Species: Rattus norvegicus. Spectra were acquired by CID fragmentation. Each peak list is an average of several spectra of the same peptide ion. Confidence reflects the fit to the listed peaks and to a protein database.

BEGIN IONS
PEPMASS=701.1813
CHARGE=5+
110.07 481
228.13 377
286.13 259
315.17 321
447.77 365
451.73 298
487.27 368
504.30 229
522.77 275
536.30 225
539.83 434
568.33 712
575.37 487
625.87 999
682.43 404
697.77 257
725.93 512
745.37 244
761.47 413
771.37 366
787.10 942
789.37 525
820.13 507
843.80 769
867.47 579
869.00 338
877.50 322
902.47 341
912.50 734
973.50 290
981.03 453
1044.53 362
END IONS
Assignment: LNSSSVSNLAAVGDLLHSSQASLTAALGLRPAPAGR
Match confidence: almost certain
Competing matches: none close
PTMs: none
Matched intensity: 85%
Bond coverage: 19 of 35
Species: Rattus norvegicus
Residues the ladder does not order: L1-N2, S4-N8, G13-L16, S19-Q20, G28-R30, P31-R36
Interpreted peaks:
568.33 y6
447.77 y9²⁺
504.30 y10²⁺
539.83 y11²⁺
575.37 y12²⁺
625.87 y13²⁺
682.43 y14²⁺
725.93 y15²⁺
761.47 y16²⁺
869.00 y18²⁺
912.50 y19²⁺
981.03 y20²⁺
787.10 y24³⁺
820.13 y25³⁺
843.80 y26³⁺
867.47 y27³⁺
228.13 b2
315.17 b3
789.37 b8
902.47 b9
973.50 b10
1044.53 b11
877.50 y9-NH3
771.37 b8-H2O
697.77 precursor-NH3⁵⁺